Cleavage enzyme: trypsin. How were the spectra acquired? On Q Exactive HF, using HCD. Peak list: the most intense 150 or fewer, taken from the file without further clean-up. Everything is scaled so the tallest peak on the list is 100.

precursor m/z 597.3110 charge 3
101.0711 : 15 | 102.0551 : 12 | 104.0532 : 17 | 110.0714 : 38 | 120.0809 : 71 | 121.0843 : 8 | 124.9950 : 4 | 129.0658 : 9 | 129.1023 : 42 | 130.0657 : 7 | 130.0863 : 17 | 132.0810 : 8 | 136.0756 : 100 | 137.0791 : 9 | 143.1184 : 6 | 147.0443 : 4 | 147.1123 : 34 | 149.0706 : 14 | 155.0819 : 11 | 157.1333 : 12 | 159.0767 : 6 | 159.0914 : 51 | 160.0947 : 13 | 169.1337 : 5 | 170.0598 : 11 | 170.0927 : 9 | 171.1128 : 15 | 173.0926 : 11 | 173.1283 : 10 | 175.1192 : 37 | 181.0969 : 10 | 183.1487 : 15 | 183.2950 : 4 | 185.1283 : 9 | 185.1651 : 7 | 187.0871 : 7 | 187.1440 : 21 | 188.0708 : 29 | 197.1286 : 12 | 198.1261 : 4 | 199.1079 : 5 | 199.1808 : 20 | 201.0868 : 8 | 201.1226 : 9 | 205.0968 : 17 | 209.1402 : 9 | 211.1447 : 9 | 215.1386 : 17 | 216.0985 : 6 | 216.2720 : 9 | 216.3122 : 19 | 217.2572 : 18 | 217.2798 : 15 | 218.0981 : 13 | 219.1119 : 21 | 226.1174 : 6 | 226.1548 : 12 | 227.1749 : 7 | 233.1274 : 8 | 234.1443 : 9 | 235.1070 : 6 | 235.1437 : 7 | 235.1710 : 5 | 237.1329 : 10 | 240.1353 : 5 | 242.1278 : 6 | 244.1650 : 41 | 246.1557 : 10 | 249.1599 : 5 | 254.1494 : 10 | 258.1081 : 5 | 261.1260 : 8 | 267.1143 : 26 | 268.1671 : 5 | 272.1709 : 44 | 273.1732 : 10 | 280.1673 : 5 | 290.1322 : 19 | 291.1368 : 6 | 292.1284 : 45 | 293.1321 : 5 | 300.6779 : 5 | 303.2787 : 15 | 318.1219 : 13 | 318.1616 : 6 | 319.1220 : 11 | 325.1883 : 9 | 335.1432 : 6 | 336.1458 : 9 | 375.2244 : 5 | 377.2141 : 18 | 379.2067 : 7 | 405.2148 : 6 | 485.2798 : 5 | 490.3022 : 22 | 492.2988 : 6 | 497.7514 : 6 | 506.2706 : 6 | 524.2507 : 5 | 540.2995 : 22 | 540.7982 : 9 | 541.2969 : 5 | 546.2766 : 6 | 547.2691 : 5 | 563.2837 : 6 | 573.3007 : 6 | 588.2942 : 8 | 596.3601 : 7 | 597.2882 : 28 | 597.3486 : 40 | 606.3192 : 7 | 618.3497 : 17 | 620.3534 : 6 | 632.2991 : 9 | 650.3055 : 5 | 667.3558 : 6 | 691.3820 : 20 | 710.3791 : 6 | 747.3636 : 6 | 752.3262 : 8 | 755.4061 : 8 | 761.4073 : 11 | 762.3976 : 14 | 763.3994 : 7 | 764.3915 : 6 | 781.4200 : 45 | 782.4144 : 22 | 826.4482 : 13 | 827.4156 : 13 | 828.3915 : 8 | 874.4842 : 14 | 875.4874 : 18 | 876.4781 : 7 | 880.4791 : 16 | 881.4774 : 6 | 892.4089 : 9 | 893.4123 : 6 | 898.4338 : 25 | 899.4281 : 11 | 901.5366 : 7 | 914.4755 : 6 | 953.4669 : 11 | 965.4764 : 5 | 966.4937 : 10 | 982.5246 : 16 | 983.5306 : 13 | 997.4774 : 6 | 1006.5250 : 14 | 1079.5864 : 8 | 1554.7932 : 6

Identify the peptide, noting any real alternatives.
YQLGTSPYVYQLTTR [0.99]

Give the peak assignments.
101.07 imm Q, 136.08 imm Y, 137.08 imm Y iso1, 175.12 y1+, 292.13 b2+, 293.13 b2+ iso1, 300.68 y5-H2O++, 377.21 y3+, 405.21 b3+, 490.30 y4+, 563.28 b5+, 618.35 y5+, 632.30 b6-H2O+, 650.31 b6+, 747.36 b7+, 764.39 y6-NH3+, 781.42 y6+, 880.48 y7+, 881.48 y7+ iso1, 892.41 b8-H2O+, 893.41 b8-H2O+ iso1